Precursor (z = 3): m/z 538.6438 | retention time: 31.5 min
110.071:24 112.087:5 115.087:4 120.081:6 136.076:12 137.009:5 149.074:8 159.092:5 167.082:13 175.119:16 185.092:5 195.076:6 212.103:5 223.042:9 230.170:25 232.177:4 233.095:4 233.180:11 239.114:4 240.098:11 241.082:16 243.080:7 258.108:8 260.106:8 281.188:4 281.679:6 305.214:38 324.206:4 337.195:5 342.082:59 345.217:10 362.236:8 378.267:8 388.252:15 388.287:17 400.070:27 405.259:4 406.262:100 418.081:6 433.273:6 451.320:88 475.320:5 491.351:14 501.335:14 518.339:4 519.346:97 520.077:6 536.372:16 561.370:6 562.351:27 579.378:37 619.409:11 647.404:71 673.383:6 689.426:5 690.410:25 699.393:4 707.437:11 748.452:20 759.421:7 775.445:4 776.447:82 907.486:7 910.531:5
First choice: (+304.21)-TIQEMQQK(+304.21)
Match probability: 0.99
Formula: C57[13C]14H122N14[15N]4O21S
Calculated monoisotopic mass: 1612.9104 Da
Share of listed intensity explained: 63%
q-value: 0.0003
Source protein: Alpha-actinin-4 (ACTN4, O43707)
Protein positions: 324-331
Taxon: Homo sapiens
Observed mass: 1612.910 Da
Order taken from the database: none
What each peak is:
110.071 24 unknown
112.087 5 unknown
115.087 4 unknown
120.081 6 unknown
136.076 12 unknown
137.009 5 unknown
149.074 8 unknown
159.092 5 unknown
167.082 13 unknown
175.119 16 unknown
185.092 5 unknown
195.076 6 unknown
212.103 5 unknown
223.042 9 unknown
230.170 25 unknown
232.177 4 unknown
233.095 4 unknown
233.180 11 unknown
239.114 4 unknown
240.098 11 QE-H2O internal
241.082 16 unknown
243.080 7 unknown
258.108 8 QE internal
260.106 8 MQ internal
281.188 4 unknown
281.679 6 y2-NH3++
305.214 38 intact tag
324.206 4 unknown
337.195 5 unknown
342.082 59 unknown
345.217 10 unknown
362.236 8 unknown
378.267 8 a1+
388.252 15 unknown
388.287 17 unknown
400.070 27 unknown
405.259 4 unknown
406.262 100 b1+
418.081 6 unknown
433.273 6 unknown
451.320 88 y1+
475.320 5 unknown
491.351 14 a2+
501.335 14 b2-H2O+
518.339 4 unknown
519.346 97 b2+
520.077 6 unknown
536.372 16 unknown
561.370 6 y2-H2O+
562.351 27 y2-NH3+
579.378 37 y2+
619.409 11 a3+
647.404 71 b3+
673.383 6 unknown
689.426 5 y3-H2O+
690.410 25 y3-NH3+
699.393 4 unknown
707.437 11 y3+
748.452 20 a4+
759.421 7 b4-NH3+
775.445 4 unknown
776.447 82 b4+
907.486 7 b5+
910.531 5 unknown

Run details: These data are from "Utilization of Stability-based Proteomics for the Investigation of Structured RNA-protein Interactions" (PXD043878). Sample source (organism): Homo sapiens. Sample details: strain: LNCaP; material: nuclear lysate. The peptides come from proteins digested with trypsin. Fragmentation: HCD; instrument: Orbitrap Exploris 480.